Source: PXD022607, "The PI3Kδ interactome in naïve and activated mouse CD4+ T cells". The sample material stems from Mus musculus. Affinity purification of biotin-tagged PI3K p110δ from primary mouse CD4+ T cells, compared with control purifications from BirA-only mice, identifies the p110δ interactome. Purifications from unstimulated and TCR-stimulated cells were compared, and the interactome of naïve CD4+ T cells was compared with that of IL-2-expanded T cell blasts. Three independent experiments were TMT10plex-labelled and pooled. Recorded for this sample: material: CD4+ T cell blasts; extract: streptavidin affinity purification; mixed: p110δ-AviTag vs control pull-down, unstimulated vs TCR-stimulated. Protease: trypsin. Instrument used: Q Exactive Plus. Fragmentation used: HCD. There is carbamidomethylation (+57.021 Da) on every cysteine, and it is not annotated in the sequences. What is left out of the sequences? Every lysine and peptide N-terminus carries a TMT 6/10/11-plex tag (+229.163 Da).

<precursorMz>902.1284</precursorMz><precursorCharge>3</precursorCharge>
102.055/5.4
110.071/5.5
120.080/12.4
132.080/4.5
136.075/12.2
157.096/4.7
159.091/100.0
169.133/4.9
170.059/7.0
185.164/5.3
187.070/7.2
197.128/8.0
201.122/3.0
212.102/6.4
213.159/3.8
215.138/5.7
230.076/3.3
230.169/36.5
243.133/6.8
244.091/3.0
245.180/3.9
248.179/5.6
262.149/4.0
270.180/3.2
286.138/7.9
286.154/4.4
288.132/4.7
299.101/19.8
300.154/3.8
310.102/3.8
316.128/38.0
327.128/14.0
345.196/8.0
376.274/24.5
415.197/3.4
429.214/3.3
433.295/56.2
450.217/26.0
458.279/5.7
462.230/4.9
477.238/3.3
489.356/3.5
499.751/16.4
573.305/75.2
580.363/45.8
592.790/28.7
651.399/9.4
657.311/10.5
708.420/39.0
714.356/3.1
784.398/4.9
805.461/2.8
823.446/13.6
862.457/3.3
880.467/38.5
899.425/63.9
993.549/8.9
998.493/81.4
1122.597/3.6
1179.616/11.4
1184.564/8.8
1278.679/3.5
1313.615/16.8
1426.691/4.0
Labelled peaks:
immonium E 102.055
immonium F 120.080
internal VG 157.096
immonium W 159.091
internal IV-CO 185.164
internal GE 187.070
internal PN 212.102
internal IV 213.159
internal EI-CO 215.138
internal ND 230.076
tag ion 230.169
internal EI 243.133
internal DGA 244.091
internal IVG 270.180
internal VGE 286.138
internal VW 286.154
internal WE-CO 288.132
internal GEL 300.154
internal WE 316.128
internal DPN 327.128
b1 345.196
y1 376.274
internal VWE 415.197
internal WEI 429.214
y2 433.295
b2 458.279
b3 573.305
y3 580.363
y4 651.399
y5 708.420
b5 784.398
y6 823.446
y7-H2O 862.457
y7 880.467
b6 899.425
y8 993.549
b7 998.493
y9 1122.597
y10 1179.616
b8 1184.564
y11 1278.679
b9 1313.615
b10 1426.691
Likeliest peptide: DLDPNDVWEIVGELGDGAFGK
Reliability: very high
Lower-ranked matches: none found
PTMs: only the fixed ones
Chemical formula: C116[13C]8H188N26[15N]2O39
Monoisotopic mass: 2703.3798 Da
Matched intensity: 82%
Bonds covered: 19 of 20
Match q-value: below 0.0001
Protein: Serine/threonine-protein kinase 10 (Stk10, O55098)
Organism: Mus musculus
Order not fixed by the main ion series: P4-N5